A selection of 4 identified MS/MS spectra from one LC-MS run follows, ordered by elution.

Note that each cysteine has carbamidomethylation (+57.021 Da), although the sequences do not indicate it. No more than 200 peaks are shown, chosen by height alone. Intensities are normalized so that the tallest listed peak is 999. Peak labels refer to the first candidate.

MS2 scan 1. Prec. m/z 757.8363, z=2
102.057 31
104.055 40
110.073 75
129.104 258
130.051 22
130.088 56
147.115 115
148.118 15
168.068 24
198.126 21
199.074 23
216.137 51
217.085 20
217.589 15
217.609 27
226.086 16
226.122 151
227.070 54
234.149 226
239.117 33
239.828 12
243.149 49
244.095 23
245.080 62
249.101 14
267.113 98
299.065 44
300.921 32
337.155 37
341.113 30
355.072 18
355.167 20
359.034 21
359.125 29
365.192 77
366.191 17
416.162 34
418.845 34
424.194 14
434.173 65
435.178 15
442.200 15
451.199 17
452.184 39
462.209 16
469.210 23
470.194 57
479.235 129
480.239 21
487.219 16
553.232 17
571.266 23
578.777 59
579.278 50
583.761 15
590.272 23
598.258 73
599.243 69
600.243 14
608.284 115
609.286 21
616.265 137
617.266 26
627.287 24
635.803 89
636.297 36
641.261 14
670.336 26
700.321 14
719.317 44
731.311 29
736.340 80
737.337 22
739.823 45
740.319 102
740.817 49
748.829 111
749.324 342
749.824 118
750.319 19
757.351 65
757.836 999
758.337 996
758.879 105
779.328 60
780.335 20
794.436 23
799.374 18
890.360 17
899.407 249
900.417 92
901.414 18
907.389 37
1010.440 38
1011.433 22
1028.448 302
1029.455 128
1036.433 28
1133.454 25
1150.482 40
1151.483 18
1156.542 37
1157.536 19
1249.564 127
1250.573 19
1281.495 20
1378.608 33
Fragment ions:
- y1, 147.115
- y2, 234.149
- y3, 365.192
- y4, 479.235
- y5, 608.284
- y6, 736.340
- y7, 899.407
- y8, 1028.448
- y9, 1156.542
- y9²⁺, 578.777
- y10²⁺, 635.803
- y11²⁺, 700.321
- b2, 245.080
- b3, 359.125
- b4, 487.219
- b5, 616.265
- b6, 779.328
- b7, 907.389
- b8, 1036.433
- b9, 1150.482
- b10²⁺, 641.261
- y1-H2O, 129.104
- y1-NH3, 130.088
- y2-H2O, 216.137
- y4-NH3, 462.209
- y5-H2O, 590.272
- y6-NH3, 719.317
- y8-H2O, 1010.440
- y10-NH3²⁺, 627.287
- b2-H2O, 227.070
- b3-H2O, 341.113
- b4-H2O, 469.210
- b4-NH3, 470.194
- b5-H2O, 598.258
- b5-NH3, 599.243
- b7-NH3, 890.360
- b9-NH3, 1133.454
- a2, 217.085
- parent-H2O²⁺, 748.829
- parent-NH3²⁺, 749.324
- parent²⁺, 757.836
- int(EN-H2O), 226.086
- int(NK), 243.149
- int(EN), 244.095
- Imm-E, 102.057
- Imm-M, 104.055
- y1 M+1, 148.118
- y4 M+1, 480.239
- y9²⁺ M+1, 579.278
- b5-NH3 M+1, 600.243
- y5 M+1, 609.286
- b5 M+1, 617.266
- y6 M+1, 737.337
- parent-NH3²⁺ M+1, 749.824
- parent-NH3²⁺ M+2, 750.319
- parent²⁺ M+1, 758.337
- b6 M+1, 780.335
- y7 M+1, 900.417
- y7 M+2, 901.414
- y8 M+1, 1029.455
- b9 M+1, 1151.483
- y9 M+1, 1157.536
Top candidate: [Formyl]-SENKEYQENMSK
Estimated confidence: 0.90

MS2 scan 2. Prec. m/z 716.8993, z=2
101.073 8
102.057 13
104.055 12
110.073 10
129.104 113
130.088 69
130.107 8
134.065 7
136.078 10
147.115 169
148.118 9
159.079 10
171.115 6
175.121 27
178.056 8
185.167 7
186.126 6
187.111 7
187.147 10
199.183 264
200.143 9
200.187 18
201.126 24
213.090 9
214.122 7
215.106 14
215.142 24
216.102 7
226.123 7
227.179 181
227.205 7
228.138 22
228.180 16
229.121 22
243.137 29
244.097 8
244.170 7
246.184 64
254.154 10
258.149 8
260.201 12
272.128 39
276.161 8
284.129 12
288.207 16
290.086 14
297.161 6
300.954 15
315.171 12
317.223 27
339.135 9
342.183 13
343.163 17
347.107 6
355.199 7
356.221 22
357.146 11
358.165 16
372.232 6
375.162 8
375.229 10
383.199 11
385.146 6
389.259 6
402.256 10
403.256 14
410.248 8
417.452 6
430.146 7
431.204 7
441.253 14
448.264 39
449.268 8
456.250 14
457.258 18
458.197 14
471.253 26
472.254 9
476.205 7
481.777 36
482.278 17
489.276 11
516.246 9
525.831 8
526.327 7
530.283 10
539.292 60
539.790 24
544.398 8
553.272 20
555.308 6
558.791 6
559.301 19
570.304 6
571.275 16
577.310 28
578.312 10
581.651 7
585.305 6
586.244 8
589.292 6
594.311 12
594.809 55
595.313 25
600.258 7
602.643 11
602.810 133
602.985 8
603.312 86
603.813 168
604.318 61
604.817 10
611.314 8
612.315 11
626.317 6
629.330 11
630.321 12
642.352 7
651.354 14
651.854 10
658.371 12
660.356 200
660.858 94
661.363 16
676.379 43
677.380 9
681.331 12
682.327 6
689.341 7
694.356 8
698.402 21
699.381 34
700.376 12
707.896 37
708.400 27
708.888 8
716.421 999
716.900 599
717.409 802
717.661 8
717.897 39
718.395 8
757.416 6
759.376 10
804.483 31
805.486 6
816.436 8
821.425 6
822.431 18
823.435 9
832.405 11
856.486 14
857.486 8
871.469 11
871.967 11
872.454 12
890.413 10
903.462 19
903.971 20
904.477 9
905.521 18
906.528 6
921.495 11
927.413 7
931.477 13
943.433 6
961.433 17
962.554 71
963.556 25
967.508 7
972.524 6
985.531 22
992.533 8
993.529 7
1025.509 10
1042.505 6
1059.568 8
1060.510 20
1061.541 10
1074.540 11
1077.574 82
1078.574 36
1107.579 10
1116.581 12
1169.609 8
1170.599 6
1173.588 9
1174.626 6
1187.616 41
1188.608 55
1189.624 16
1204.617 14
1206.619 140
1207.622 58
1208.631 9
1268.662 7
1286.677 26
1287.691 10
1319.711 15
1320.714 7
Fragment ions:
- y1, 147.115
- y2, 246.184
- y3, 317.223
- y4, 448.264
- y5, 577.310
- y6, 676.379
- y7, 804.483
- y8, 905.521
- y9, 962.554
- y9²⁺, 481.777
- y10, 1077.574
- y10²⁺, 539.292
- y11, 1206.619
- y11²⁺, 603.813
- y12, 1319.711
- y12²⁺, 660.356
- b2, 227.179
- b3, 356.221
- b4, 471.253
- b7, 757.416
- b8, 856.486
- b9, 985.531
- b10, 1116.581
- b10²⁺, 558.791
- b11, 1187.616
- b11²⁺, 594.311
- b12, 1286.677
- y1-H2O, 129.104
- y1-NH3, 130.088
- y5-H2O, 559.301
- y6-H2O, 658.371
- y10-H2O, 1059.568
- y10-H2O²⁺, 530.283
- y11-H2O, 1188.608
- y11-H2O²⁺, 594.809
- y12-H2O²⁺, 651.354
- b6-H2O, 611.314
- b11-H2O, 1169.609
- b11-H2O²⁺, 585.305
- b12-H2O, 1268.662
- a2, 199.183
- parent-H2O²⁺, 707.896
- parent²⁺, 716.900
- int(GT), 159.079
- int(AV), 171.115
- int(VE-CO), 201.126
- int(LE-CO), 215.142
- int(VE), 229.121
- int(LE), 243.137
- int(LEN[Deamidated]), 358.165
- int(VEMA), 431.204
- Imm-E, 102.057
- Imm-M, 104.055
- y1-H2O M+1, 130.107
- y1 M+1, 148.118
- a2 M+1, 200.187
- b2 M+1, 228.180
- y4 M+1, 449.268
- b4 M+1, 472.254
- y9²⁺ M+1, 482.278
- y10²⁺ M+1, 539.790
- y5 M+1, 578.312
- y11-H2O²⁺ M+1, 595.313
- y11²⁺ M+1, 604.318
- y11²⁺ M+2, 604.817
- y12-H2O²⁺ M+1, 651.854
- y12²⁺ M+1, 660.858
- y12²⁺ M+2, 661.363
- y6 M+1, 677.380
- parent-H2O²⁺ M+1, 708.400
- y7 M+1, 805.486
- b8 M+1, 857.486
- y8 M+1, 906.528
- y9 M+1, 963.556
- y10 M+1, 1078.574
- y11 M+1, 1207.622
- y11 M+2, 1208.631
- b12 M+1, 1287.691
- y12 M+1, 1320.714
Top candidate: ILEN[Deamidated]GTKVEMAVK
Estimated confidence: 0.99

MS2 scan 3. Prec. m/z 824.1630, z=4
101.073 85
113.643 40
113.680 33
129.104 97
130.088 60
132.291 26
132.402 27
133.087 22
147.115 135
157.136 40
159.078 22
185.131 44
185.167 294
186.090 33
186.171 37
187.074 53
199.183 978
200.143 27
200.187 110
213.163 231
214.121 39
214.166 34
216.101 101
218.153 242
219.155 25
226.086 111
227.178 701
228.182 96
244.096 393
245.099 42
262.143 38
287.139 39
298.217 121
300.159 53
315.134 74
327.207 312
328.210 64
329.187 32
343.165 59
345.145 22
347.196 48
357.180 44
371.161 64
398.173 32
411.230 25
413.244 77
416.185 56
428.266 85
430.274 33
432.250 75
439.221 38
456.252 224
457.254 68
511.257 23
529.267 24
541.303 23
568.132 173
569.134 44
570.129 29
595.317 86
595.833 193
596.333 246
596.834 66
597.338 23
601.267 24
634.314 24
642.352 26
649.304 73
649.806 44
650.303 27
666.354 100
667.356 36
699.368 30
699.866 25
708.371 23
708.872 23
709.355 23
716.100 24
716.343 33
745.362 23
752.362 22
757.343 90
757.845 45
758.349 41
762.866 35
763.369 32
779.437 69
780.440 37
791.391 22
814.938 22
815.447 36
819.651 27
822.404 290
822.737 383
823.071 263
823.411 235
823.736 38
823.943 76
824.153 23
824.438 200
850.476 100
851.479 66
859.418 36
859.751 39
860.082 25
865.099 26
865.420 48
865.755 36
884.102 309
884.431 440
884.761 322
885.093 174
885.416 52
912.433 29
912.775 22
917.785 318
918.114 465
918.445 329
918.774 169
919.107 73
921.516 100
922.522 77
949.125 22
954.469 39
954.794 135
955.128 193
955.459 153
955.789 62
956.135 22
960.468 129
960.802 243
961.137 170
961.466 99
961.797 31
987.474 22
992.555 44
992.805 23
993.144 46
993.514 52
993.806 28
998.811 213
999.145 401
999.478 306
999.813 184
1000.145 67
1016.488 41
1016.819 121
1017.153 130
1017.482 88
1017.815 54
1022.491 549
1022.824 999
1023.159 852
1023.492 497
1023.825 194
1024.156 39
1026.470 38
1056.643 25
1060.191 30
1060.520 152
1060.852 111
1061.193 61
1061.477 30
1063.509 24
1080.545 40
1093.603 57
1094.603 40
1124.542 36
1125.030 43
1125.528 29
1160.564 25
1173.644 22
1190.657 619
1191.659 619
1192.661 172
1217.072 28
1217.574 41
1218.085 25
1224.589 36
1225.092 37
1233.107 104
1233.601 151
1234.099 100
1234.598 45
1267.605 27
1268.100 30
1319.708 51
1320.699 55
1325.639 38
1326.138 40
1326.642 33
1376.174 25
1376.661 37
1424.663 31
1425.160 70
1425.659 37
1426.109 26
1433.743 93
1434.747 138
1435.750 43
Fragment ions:
- y1, 147.115
- y2, 218.153
- y3, 347.196
- y6, 634.314
- y8, 912.433
- y9, 1026.470
- y11²⁺, 649.304
- y13²⁺, 757.343
- y18²⁺, 1063.509
- y19³⁺, 752.362
- y21²⁺, 1233.107
- y21³⁺, 822.404
- y23²⁺, 1325.639
- y23³⁺, 884.102
- y24²⁺, 1376.174
- y24³⁺, 917.785
- y25³⁺, 960.468
- y26³⁺, 998.811
- y27³⁺, 1022.491
- y28³⁺, 1060.191
- b2, 227.178
- b3, 298.217
- b4, 413.244
- b5, 541.303
- b6, 642.352
- y1-H2O, 129.104
- y1-NH3, 130.088
- y2-H2O, 200.143
- y3-H2O, 329.187
- y5-H2O, 529.267
- y21-NH3²⁺, 1224.589
- a2, 199.183
- int(LA-CO), 157.136
- int(TG), 159.078
- int(LA), 185.131
- int(VI-CO), 185.167
- int(GQ), 186.090
- int(AD), 187.074
- int(VI), 213.163
- int(DQ-CO), 216.101
- int(DQ), 244.096
- int(QTG), 287.139
- int(LAD), 300.159
- int(ADQ), 315.134
- int(DQT), 345.145
- int(ADQT), 416.185
- Imm-Q, 101.073
- int(VI-CO) M+1, 186.171
- a2 M+1, 200.187
- int(VI) M+1, 214.166
- y2 M+1, 219.155
- b2 M+1, 228.182
- int(DQ) M+1, 245.099
- y11²⁺ M+1, 649.806
- y11²⁺ M+2, 650.303
- y13²⁺ M+1, 757.845
- y13²⁺ M+2, 758.349
- y21³⁺ M+1, 822.737
- y21³⁺ M+2, 823.071
- y21³⁺ M+3, 823.411
- y23³⁺ M+1, 884.431
- y23³⁺ M+2, 884.761
- y23³⁺ M+3, 885.093
- y24³⁺ M+1, 918.114
- y24³⁺ M+2, 918.445
- y24³⁺ M+3, 918.774
- y25³⁺ M+1, 960.802
- y25³⁺ M+2, 961.137
- y25³⁺ M+3, 961.466
- y26³⁺ M+1, 999.145
- y26³⁺ M+2, 999.478
- y26³⁺ M+3, 999.813
- y27³⁺ M+1, 1022.824
- y27³⁺ M+2, 1023.159
- y27³⁺ M+3, 1023.492
- y28³⁺ M+1, 1060.520
- y28³⁺ M+2, 1060.852
- y28³⁺ M+3, 1061.193
- y21-NH3²⁺ M+1, 1225.092
- y21²⁺ M+1, 1233.601
- y21²⁺ M+2, 1234.099
- y21²⁺ M+3, 1234.598
- y23²⁺ M+1, 1326.138
- y23²⁺ M+2, 1326.642
Top candidate: ILADQTGQPIEVIERDTDRDNFMSAEEAK via the M+2 peak
Estimated confidence: 0.98

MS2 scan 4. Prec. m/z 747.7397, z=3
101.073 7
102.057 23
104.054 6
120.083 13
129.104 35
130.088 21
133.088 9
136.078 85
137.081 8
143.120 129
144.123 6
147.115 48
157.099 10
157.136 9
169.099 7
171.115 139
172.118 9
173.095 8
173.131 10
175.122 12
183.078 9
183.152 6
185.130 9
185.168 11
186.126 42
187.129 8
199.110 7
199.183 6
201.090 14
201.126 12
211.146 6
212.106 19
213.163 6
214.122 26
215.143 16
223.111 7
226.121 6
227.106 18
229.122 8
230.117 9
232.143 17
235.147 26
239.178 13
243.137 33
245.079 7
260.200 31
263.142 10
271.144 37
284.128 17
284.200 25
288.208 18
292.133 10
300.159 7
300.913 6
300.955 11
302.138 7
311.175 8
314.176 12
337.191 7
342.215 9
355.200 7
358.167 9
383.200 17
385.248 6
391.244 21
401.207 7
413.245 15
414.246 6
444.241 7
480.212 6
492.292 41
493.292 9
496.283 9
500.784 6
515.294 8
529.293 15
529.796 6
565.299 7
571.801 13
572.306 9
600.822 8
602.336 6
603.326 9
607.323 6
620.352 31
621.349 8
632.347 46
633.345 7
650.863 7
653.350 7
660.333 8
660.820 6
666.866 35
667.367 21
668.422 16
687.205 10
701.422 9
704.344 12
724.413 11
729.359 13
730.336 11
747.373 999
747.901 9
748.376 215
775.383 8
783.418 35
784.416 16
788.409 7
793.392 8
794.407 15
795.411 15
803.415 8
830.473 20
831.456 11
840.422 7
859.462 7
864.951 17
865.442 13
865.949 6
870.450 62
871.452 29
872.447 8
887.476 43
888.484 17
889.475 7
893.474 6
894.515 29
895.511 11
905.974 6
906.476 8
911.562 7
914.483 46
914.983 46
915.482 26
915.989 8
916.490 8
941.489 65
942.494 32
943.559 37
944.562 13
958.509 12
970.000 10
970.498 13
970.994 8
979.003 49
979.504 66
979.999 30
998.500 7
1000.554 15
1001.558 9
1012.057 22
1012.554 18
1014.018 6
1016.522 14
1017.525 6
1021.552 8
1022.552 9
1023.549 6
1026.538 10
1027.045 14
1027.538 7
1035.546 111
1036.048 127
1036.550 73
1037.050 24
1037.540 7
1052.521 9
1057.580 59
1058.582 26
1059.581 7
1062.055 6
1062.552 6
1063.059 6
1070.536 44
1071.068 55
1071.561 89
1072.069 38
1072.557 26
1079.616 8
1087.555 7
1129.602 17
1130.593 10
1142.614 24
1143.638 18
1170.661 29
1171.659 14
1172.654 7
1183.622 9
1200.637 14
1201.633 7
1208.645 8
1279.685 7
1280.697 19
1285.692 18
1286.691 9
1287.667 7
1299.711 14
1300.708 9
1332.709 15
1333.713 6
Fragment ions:
- y1, 147.115
- y2, 260.200
- y3, 391.244
- y4, 492.292
- y5, 620.352
- y6, 783.418
- y7, 870.450
- y8, 941.489
- y9, 1070.536
- y10, 1183.622
- y14²⁺, 864.951
- y15²⁺, 914.483
- y16²⁺, 979.003
- y17²⁺, 1035.546
- y18²⁺, 1071.068
- b2, 171.115
- b3, 284.200
- b4, 413.245
- b6, 668.422
- b8, 894.515
- b9, 1057.580
- b9²⁺, 529.293
- b10, 1170.661
- b11, 1299.711
- y1-H2O, 129.104
- y1-NH3, 130.088
- y5-H2O, 602.336
- y5-NH3, 603.326
- y9-H2O, 1052.521
- y12-H2O²⁺, 729.359
- y15-NH3²⁺, 905.974
- y16-H2O²⁺, 970.000
- y17-H2O²⁺, 1026.538
- y18-H2O²⁺, 1062.055
- a2, 143.120
- a4, 385.248
- int(AL-CO), 157.136
- int(EA-CO), 173.095
- int(EA-H2O), 183.078
- int(AL), 185.130
- int(PE-CO), 199.110
- int(EA), 201.090
- int(EV-CO), 201.126
- int(QT-H2O), 212.106
- int(LE-CO), 215.143
- int(PE), 227.106
- int(EV), 229.122
- int(QT), 230.117
- int(LE), 243.137
- int(YQ), 292.133
- int(ALE), 314.176
- int(LEAS), 401.207
- int(SYQT), 480.212
- Imm-Q, 101.073
- Imm-E, 102.057
- Imm-M, 104.054
- Imm-Y, 136.078
- Imm-Y M+1, 137.081
- a2 M+1, 144.123
- b2 M+1, 172.118
- b4 M+1, 414.246
- y4 M+1, 493.292
- b9²⁺ M+1, 529.796
- y6 M+1, 784.416
- y7 M+1, 871.452
- b8 M+1, 895.511
- y15-NH3²⁺ M+1, 906.476
- y15²⁺ M+1, 914.983
- y15²⁺ M+2, 915.482
- y15²⁺ M+3, 915.989
- y8 M+1, 942.494
- y16-H2O²⁺ M+1, 970.498
- y16-H2O²⁺ M+2, 970.994
- y16²⁺ M+1, 979.504
- y16²⁺ M+2, 979.999
- y17-H2O²⁺ M+1, 1027.045
- y17-H2O²⁺ M+2, 1027.538
- y17²⁺ M+1, 1036.048
- y17²⁺ M+2, 1036.550
- y17²⁺ M+3, 1037.050
- b9 M+1, 1058.582
- b9 M+2, 1059.581
- y18-H2O²⁺ M+1, 1062.552
- y18-H2O²⁺ M+2, 1063.059
- y18²⁺ M+1, 1071.561
- y18²⁺ M+2, 1072.069
- b10 M+1, 1171.659
- b10 M+2, 1172.654
- b11 M+1, 1300.708
Top candidate: VALEVRPEYLEASYQTMLK via the M+1 peak
Estimated confidence: 0.99

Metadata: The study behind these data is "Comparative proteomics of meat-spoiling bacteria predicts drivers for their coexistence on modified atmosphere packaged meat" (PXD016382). The peptides come from proteins digested with trypsin. The mass spectrometer used was Q Exactive HF-X, with HCD as the fragmentation method.